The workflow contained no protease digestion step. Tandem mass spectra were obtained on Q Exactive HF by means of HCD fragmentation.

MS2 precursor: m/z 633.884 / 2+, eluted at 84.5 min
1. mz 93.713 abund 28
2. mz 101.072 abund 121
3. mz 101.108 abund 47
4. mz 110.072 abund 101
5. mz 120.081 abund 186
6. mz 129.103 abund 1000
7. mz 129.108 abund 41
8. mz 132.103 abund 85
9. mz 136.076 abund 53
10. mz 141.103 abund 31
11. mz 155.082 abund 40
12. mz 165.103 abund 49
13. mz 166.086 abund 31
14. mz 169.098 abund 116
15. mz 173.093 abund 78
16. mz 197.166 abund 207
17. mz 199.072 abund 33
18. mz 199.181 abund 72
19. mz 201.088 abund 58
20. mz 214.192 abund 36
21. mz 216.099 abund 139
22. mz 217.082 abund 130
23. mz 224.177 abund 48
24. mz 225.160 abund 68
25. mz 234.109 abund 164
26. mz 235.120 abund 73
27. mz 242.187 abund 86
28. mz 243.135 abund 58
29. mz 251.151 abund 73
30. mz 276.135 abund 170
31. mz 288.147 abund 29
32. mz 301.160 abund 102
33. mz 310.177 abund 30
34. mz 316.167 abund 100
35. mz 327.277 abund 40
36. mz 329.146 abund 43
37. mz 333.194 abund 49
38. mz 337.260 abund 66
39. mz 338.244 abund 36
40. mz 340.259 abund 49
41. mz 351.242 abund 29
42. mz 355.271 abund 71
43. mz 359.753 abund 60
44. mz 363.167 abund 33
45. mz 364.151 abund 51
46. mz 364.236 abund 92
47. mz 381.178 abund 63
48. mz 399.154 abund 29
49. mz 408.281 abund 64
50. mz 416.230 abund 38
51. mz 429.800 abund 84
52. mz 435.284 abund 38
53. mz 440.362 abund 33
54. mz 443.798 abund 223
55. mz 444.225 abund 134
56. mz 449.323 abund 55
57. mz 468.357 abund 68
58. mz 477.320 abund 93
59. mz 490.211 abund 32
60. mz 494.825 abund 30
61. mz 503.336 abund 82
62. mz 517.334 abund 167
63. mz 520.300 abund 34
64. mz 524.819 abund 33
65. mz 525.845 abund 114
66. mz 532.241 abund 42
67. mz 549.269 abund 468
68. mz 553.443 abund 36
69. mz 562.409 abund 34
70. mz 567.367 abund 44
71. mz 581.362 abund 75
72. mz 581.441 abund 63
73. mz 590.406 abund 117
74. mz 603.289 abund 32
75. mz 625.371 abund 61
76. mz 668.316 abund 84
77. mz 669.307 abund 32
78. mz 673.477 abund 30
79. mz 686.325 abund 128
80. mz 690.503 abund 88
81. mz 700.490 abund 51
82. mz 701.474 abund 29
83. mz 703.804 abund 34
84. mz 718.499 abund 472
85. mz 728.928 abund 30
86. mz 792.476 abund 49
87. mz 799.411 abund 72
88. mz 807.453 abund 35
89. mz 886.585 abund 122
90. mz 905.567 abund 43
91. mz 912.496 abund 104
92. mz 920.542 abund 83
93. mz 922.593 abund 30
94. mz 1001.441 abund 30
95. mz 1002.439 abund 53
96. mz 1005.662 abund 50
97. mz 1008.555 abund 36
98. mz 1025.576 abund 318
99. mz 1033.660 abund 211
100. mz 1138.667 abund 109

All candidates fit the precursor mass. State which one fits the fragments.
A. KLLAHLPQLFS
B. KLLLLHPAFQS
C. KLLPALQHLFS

Answer: B
b and y ions matched: 6 for A, 20 for B and 7 for C.

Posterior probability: 99%
Annotation: 101.072 immonium Q, 101.108 a1, 110.072 immonium H, 120.081 immonium F, 141.103 internal-PA-CO, 169.098 internal-PA, 214.192 a2, 216.099 y2-H2O, 217.082 y2-NH3, 224.177 b2-H2O, 225.160 b2-NH3, 234.109 y2, 235.120 internal-HP, 242.187 b2, 251.151 internal-LH, 276.135 internal-FQ, 316.167 internal-PAF, 327.277 a3, 337.260 b3-H2O, 338.244 b3-NH3, 340.259 internal-LLL, 351.242 b6-NH3(2+), 355.271 b3, 359.753 b6(2+), 363.167 y3-H2O, 364.151 y3-NH3, 364.236 internal-LLH, 381.178 y3, 408.281 b7(2+), 435.284 b8-NH3(2+), 440.362 a4, 443.798 b8(2+), 444.225 internal-PAFQ, 468.357 b4, 477.320 internal-LLLH, 517.334 b9(2+), 532.241 y5-NH3, 549.269 y5, 553.443 a5, 581.362 b10(2+), 581.441 b5, 625.371 prec-NH3(2+), 668.316 y6-H2O, 669.307 y6-NH3, 686.325 y6, 690.503 a6, 700.490 b6-H2O, 701.474 b6-NH3, 718.499 b6, 799.411 y7, 886.585 b8, 912.496 y8, 1005.662 a9, 1008.555 y9-NH3, 1025.576 y9, 1033.660 b9, 1138.667 y10